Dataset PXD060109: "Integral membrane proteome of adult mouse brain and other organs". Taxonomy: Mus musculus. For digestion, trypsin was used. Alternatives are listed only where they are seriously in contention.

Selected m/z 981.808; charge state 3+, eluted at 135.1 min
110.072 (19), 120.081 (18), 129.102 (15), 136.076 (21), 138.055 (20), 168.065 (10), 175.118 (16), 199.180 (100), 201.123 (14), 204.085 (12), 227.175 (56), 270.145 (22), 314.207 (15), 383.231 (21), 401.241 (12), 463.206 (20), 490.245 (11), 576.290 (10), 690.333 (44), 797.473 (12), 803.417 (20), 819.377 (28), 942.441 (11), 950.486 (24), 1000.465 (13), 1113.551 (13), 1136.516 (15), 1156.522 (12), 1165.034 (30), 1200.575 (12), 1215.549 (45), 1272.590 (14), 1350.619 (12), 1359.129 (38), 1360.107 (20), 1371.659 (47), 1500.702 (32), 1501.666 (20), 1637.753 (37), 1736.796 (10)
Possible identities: {"LLSSLTGSWDFVHEGNSYFINLC[Carbamidomethyl]QR": 0.99}
Chemical formula: C132H195N35O40S; Intensity explained: 82%; Backbone bonds with an ion: 19 of 24; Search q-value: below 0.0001; Protein match: Cation-independent mannose-6-phosphate receptor (Igf2r, Q07113); Residues: 2000-2024; Protein's organism: Mus musculus; Neutral mass: 2942.402 Da
Peak annotations: 110.072 H immonium, 120.081 F immonium, 136.076 Y immonium, 175.118 y1, 199.180 a2, 201.123 LS internal, 227.175 b2, 314.207 b3, 383.231 b4-H2O, 401.241 b4, 463.206 y3, 576.290 y4, 690.333 y5, 803.417 y6, 819.377 y13++, 942.441 y15++, 950.486 y7, 1113.551 y8, 1136.516 y18++, 1156.522 y19-NH3++, 1165.034 y19++, 1200.575 y9, 1215.549 y20++, 1350.619 y23-NH3++, 1359.129 y23++, 1371.659 y11, 1500.702 y12, 1637.753 y13, 1736.796 y14